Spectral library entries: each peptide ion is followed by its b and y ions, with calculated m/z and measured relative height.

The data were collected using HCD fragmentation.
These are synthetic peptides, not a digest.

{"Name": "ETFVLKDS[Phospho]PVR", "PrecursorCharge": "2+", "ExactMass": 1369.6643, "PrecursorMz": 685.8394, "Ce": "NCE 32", "mz_values": [175.119,231.098,371.240,378.166,391.184,447.726,477.234,497.260,538.238,570.794,590.318,621.318,653.265,781.360,833.440,894.444,993.513,1140.581], "intensity_values": [39,24,100,62,5,17,28,15,23,33,8,17,32,60,10,85,32,14], "annotation": ["y(1)","b(2)","y(3)","b(3)","y(6)++","y(7)++","b(4)","y(8)++","y(4)","y(9)++","b(5)","y(10)++","y(5)","y(6)","b(7)","y(7)","y(8)","y(9)"]}

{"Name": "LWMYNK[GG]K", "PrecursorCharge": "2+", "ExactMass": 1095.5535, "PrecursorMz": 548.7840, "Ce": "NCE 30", "mz_values": [147.113,300.171,389.251,431.211,492.242,503.294,666.357,797.397,983.477], "intensity_values": [21,64,22,3,4,23,45,100,12], "annotation": ["y(1)","b(2)","y(2)","b(3)","y(6)++","y(3)","y(4)","y(5)","y(6)"]}

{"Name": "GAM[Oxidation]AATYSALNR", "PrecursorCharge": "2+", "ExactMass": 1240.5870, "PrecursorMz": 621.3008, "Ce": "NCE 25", "mz_values": [129.066,175.119,276.101,289.162,347.138,402.246,418.175,473.283,519.223,557.271,560.315,592.790,682.286,723.378,769.319,824.426,895.463,953.440,966.500,1113.536], "intensity_values": [1,4,45,10,30,8,38,13,14,28,38,2,5,51,2,100,57,1,49,2], "annotation": ["b(2)","y(1)","b(3)","y(2)","b(4)","y(3)","b(5)","y(4)","b(6)","y(10)++","y(5)","y(11)++","b(7)","y(6)","b(8)","y(7)","y(8)","b(10)","y(9)","y(10)"]}

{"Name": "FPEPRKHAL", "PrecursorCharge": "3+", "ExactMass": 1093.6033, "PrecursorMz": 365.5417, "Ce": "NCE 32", "mz_values": [132.102,203.139,245.128,340.198,361.227,374.171,425.748,468.293,474.275,624.394,721.447,850.489], "intensity_values": [12,12,4,10,37,1,5,3,29,4,100,13], "annotation": ["y(1)","y(2)","b(2)","y(3)","y(6)++","b(3)","y(7)++","y(4)","y(8)++","y(5)","y(6)","y(7)"]}